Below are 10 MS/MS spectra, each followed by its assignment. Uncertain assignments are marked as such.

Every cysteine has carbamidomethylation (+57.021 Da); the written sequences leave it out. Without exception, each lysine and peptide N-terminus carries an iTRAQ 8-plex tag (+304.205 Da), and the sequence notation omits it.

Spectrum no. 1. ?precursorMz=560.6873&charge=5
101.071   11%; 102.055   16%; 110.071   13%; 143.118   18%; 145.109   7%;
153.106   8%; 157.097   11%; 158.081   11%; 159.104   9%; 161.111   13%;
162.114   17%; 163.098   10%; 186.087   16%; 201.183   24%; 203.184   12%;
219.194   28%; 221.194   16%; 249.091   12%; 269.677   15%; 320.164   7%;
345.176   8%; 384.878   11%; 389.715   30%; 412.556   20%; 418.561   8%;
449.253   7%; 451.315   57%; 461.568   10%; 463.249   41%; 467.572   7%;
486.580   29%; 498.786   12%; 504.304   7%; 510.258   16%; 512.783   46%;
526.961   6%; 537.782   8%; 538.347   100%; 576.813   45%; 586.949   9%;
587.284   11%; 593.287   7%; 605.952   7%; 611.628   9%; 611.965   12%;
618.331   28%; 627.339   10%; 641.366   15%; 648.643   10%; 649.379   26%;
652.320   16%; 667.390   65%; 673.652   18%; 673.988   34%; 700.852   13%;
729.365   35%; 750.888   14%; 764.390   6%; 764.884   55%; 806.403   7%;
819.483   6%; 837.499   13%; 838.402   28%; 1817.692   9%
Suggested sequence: AGAHHFVQTM[Oxidation]GAM[Oxidation]TGQGLESK via the M+1 peak
Posterior probability: 0.95
Runners-up: AGAHHFVQTM[Oxidation]GAM[Oxidation]TGQ[Deamidated]GLESK, probability 0.05
Deamidation and a 13C precursor both add about 1 Da.
Peak assignments (top candidate): y1 at 451.315, y2 at 538.347, y2^2 at 269.677, y3 at 667.390, y5 at 837.499, b3 at 504.304, b4 at 641.366, b5^2 at 389.715, b6^2 at 463.249, b7^2 at 512.783, b8^2 at 576.813, b8^3 at 384.878, b9^2 at 627.339, b9^3 at 418.561, b10^2 at 700.852, b10^3 at 467.572, b11^2 at 729.365, b11^3 at 486.580, b12^2 at 764.884, b12^3 at 510.258, b13^2 at 838.402, b15^3 at 611.965, b17^3 at 673.652, y3-H2O at 649.379, y5-H2O at 819.483, b9-H2O^2 at 618.331, int. GQ at 186.087, int. TM[Oxidation] at 249.091, imm(Q) at 101.071, imm(E) at 102.055, imm(H) at 110.071, b17^3+i at 673.988

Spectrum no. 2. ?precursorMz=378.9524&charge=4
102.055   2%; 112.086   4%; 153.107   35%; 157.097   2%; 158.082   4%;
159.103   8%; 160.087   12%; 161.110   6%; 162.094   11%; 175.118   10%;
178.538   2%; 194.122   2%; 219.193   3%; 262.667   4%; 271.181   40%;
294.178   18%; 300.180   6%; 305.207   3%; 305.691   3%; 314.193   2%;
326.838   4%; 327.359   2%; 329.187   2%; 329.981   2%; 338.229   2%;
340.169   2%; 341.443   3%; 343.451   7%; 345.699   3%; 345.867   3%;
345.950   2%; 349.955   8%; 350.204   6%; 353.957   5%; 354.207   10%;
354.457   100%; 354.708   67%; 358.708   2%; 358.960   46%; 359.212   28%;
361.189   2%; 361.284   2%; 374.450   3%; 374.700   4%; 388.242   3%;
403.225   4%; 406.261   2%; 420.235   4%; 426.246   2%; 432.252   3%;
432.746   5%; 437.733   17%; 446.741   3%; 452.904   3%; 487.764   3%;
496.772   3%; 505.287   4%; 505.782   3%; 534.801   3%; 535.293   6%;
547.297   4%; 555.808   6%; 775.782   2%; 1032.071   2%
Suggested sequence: TENRS[Phospho]PLRR
Posterior probability: 0.99
Peak assignments: y1 at 175.118, y4^2 at 271.181, y7^3 at 326.838, b1 at 406.261, b2 at 535.293, b4^2 at 403.225, y2-NH3 at 314.193, y4-NH3^2 at 262.667, y5-H3PO4^2 at 305.691, y8-H3PO4^2 at 505.287, b5-H3PO4^2 at 437.733, precursor-H3PO4^4 at 354.457, precursor-H2O^4 at 374.450, precursor-NH3^4 at 374.700, imm(E) at 102.055, imm(R-NH3) at 112.086, cleaved tag at 305.207, precursor-H3PO4^4+i at 354.708, y8-H3PO4^2+i at 505.782

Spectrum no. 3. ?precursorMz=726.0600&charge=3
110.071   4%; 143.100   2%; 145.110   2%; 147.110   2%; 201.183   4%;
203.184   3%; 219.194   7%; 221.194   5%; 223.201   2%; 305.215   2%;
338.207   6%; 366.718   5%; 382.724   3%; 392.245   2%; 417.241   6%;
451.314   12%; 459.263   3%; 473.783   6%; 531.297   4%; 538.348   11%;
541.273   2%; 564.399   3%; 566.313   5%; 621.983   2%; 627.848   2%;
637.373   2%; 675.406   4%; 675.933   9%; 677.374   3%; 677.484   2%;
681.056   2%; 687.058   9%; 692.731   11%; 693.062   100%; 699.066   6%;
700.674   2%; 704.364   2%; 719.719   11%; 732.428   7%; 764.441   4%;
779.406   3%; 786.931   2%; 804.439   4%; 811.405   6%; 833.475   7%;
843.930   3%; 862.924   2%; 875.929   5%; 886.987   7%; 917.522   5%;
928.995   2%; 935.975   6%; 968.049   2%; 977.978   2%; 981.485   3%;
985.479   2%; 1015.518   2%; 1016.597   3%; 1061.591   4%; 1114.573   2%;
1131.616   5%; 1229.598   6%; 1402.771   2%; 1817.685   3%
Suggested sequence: unknown

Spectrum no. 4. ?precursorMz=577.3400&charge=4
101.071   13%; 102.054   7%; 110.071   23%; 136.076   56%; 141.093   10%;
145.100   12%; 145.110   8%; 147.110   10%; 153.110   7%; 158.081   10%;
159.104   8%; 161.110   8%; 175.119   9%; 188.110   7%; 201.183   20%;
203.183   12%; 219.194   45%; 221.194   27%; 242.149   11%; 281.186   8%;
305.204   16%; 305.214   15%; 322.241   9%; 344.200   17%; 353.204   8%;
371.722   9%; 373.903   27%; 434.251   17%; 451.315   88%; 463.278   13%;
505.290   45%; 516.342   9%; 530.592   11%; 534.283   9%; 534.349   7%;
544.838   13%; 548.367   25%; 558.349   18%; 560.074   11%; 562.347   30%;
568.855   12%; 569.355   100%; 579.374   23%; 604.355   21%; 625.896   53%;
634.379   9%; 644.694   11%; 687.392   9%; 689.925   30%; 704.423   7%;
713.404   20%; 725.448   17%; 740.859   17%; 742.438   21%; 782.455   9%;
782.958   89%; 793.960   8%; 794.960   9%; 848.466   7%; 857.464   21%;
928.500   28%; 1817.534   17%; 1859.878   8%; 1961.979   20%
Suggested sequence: EAVTKLQADYQK
Posterior probability: 0.99
Peak assignments: y1 at 451.315, y2 at 579.374, y3 at 742.438, y3^2 at 371.722, y4 at 857.464, y5 at 928.500, b1 at 434.251, b2 at 505.290, b3 at 604.355, b5^2 at 569.355, b6^2 at 625.896, b7^2 at 689.925, b8^2 at 725.448, b9^2 at 782.958, y2-NH3 at 562.347, b4-H2O at 687.392, int. LQ at 242.149, int. TK-H2O at 516.342, int. TK at 534.349, imm(Q) at 101.071, imm(E) at 102.054, imm(Y) at 136.076, cleaved tag at 305.214

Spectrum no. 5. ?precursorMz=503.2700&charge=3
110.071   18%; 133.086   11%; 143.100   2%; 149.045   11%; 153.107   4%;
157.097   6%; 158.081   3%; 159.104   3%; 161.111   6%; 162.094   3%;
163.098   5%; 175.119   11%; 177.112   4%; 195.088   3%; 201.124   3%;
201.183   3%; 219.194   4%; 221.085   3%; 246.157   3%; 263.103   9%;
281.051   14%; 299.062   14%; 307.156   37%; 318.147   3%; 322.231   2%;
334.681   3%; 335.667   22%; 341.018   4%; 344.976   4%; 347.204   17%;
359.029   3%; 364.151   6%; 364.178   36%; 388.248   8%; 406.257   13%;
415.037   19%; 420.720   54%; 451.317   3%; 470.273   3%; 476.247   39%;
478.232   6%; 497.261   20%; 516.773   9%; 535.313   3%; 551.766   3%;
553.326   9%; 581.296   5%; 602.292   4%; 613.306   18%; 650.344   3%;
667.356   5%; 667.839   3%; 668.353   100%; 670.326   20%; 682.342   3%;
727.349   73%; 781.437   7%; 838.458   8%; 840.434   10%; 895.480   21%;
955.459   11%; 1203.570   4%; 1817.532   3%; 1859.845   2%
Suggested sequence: TFDLGGHETAR
Posterior probability: 0.90
Peak assignments: y1 at 175.119, y2 at 246.157, y3 at 347.204, y4 at 476.247, y5 at 613.306, y5^2 at 307.156, y6 at 670.326, y6^2 at 335.667, y7 at 727.349, y7^2 at 364.178, y8 at 840.434, y8^2 at 420.720, y9 at 955.459, y9^2 at 478.232, y10^2 at 551.766, b1 at 406.257, b2 at 553.326, b3 at 668.353, b4 at 781.437, b5 at 838.458, b6 at 895.480, b7^2 at 516.773, b8^2 at 581.296, b2-H2O at 535.313, b3-H2O at 650.344, precursor-H2O^3 at 497.261, int. GH at 195.088, int. FD at 263.103, imm(H) at 110.071

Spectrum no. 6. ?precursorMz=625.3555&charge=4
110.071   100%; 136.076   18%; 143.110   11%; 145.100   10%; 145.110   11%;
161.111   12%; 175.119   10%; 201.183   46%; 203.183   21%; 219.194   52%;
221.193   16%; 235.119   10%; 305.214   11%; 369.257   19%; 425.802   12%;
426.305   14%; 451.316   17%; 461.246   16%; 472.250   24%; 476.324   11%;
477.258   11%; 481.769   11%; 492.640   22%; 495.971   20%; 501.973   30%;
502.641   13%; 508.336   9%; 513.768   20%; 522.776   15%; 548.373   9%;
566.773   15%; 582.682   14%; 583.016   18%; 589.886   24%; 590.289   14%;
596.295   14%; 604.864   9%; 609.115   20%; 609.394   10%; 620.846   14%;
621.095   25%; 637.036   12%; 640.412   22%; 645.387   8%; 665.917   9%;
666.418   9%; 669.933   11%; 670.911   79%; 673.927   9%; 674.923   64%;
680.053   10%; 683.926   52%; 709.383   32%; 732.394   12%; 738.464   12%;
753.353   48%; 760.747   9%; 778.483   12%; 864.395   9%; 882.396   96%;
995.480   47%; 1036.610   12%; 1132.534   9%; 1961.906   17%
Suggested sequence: KITINTSHIEYETANR
Posterior probability: 0.99
Peak assignments: y1 at 175.119, y4 at 461.246, y5 at 590.289, y6 at 753.353, y7 at 882.396, y8 at 995.480, y9 at 1132.534, y9^2 at 566.773, b1^2 at 369.257, b2^2 at 425.802, b3^2 at 476.324, b5^2 at 589.886, b6^2 at 640.412, b7^2 at 683.926, b8^3 at 501.973, b10^3 at 582.682, b11^3 at 637.036, b12^3 at 680.053, y7-H2O at 864.395, b7-H2O^2 at 674.923, precursor-H2O^4 at 620.846, precursor-NH3^4 at 621.095, imm(H) at 110.071, imm(Y) at 136.076, cleaved tag at 305.214, b10^3+i at 583.016

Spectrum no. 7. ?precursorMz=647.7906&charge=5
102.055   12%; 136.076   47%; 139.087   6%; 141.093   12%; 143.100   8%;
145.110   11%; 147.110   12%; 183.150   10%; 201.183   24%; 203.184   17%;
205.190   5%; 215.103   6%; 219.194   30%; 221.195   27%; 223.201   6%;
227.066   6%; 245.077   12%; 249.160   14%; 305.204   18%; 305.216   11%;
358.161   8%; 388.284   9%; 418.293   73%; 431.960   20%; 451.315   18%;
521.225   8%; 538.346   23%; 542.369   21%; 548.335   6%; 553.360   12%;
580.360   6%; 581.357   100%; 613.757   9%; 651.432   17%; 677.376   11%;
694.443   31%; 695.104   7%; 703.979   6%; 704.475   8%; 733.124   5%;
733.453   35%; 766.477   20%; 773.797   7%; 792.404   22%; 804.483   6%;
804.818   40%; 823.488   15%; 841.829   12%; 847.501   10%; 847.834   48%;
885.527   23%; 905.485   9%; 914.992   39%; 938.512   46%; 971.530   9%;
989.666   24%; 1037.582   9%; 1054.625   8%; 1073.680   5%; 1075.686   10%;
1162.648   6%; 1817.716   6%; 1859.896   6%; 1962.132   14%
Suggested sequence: IYIEDVDEDKIPIKLSK
Posterior probability: 0.99
Peak assignments: y1 at 451.315, y2 at 538.346, y3 at 651.432, y4^2 at 542.369, y6^3 at 431.960, y7^2 at 703.979, y8^3 at 613.757, y10^3 at 695.104, y11^3 at 733.453, y12^3 at 766.477, y13^3 at 804.818, y14^3 at 847.834, y15^3 at 885.527, b1 at 418.293, b2 at 581.357, b3 at 694.443, b4 at 823.488, b5 at 938.512, b6 at 1037.582, b10^2 at 914.992, b11^2 at 971.530, a2 at 553.360, int. DV at 215.103, int. ED-H2O at 227.066, int. ED at 245.077, int. IED at 358.161, int. YIED at 521.225, int. DK at 548.335, int. EDK at 677.376, int. DEDK at 792.404, imm(E) at 102.055, imm(Y) at 136.076, cleaved tag at 305.216, y7^2+i at 704.475

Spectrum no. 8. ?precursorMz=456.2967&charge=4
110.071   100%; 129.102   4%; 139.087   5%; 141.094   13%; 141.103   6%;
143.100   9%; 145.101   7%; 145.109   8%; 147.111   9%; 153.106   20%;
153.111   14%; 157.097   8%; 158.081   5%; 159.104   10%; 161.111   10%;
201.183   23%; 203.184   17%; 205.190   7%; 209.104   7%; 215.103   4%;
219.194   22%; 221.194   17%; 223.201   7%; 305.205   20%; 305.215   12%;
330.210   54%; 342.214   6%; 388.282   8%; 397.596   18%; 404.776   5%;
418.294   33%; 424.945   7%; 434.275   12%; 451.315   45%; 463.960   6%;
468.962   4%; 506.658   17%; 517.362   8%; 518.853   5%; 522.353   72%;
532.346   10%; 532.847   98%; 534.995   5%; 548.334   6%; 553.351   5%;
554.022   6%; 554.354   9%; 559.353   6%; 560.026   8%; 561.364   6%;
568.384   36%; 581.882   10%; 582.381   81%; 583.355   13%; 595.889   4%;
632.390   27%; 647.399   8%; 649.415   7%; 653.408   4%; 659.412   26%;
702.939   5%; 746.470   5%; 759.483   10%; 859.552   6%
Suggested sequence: IVDKVHAK
Posterior probability: 0.99
Peak assignments: y1 at 451.315, y2 at 522.353, y3 at 659.412, y3^2 at 330.210, y5^2 at 595.889, y5^3 at 397.596, y6^2 at 653.408, y7^2 at 702.939, y7^3 at 468.962, b1 at 418.294, b2 at 517.362, b3 at 632.390, b4^2 at 532.847, b5^2 at 582.381, b6^3 at 434.275, int. HA at 209.104, int. VD at 215.103, int. DK at 548.334, int. VDK at 647.399, int. VDKV at 746.470, imm(H) at 110.071, cleaved tag at 305.215

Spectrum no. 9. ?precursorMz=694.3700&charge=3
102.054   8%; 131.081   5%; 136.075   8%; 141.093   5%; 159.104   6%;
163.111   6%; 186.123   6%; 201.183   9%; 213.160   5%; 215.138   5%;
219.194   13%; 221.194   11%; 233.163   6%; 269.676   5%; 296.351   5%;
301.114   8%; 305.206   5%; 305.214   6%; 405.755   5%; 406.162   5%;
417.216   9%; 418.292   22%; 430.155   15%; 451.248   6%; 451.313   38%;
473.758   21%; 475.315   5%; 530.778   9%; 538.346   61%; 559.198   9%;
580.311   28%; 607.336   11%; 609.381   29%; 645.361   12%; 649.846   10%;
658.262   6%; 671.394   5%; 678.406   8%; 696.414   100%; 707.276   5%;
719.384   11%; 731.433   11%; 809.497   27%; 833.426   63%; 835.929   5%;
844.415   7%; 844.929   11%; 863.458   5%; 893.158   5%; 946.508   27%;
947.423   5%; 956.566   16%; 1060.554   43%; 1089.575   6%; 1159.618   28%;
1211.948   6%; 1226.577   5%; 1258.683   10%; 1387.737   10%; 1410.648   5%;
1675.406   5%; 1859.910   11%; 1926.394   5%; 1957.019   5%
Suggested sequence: unidentified

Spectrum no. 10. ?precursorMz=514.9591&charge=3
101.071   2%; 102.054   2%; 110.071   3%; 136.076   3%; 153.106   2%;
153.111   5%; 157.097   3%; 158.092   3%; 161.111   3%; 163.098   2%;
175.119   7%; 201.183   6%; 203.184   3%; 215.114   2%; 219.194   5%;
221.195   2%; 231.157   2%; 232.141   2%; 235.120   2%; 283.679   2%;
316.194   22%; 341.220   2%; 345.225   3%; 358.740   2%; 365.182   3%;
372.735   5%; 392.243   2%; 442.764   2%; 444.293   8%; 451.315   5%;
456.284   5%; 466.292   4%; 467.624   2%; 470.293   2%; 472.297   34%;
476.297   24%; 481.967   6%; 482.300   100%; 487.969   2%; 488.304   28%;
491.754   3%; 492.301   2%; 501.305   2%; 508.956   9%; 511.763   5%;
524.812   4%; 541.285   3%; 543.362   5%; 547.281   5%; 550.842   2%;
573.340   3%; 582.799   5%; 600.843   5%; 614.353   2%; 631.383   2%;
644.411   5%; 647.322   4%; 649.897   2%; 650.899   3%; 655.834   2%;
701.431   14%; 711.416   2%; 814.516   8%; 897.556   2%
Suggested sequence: RST[Phospho]IGTVVLGR
Posterior probability: 0.60
Runners-up: RS[Phospho]TIGTVVLGR, probability 0.35
The site of the modification is ambiguous.
Peak assignments (top candidate): y1 at 175.119, y2 at 232.141, y3 at 345.225, y4 at 444.293, y5 at 543.362, y6 at 644.411, y7 at 701.431, y8 at 814.516, b3^2 at 365.182, y1-NH3 at 158.092, y2-NH3 at 215.114, y9-H3PO4 at 897.556, b3-H3PO4 at 631.383, b3-H3PO4^2 at 316.194, b4-H3PO4^2 at 372.735, b6-H2O^2 at 491.754, b7-H3PO4^2 at 501.305, b7-H2O^2 at 541.285, b8-H3PO4^2 at 550.842, precursor-H3PO4^3 at 482.300, precursor-H2O^3 at 508.956

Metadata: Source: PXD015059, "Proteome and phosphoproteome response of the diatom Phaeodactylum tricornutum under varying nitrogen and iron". In terms of species, the sample is from Phaeodactylum tricornutum. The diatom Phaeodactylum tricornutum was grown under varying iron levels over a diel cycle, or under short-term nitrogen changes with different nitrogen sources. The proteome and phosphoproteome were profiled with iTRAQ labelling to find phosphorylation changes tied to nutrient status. Recorded on LTQ Orbitrap Velos.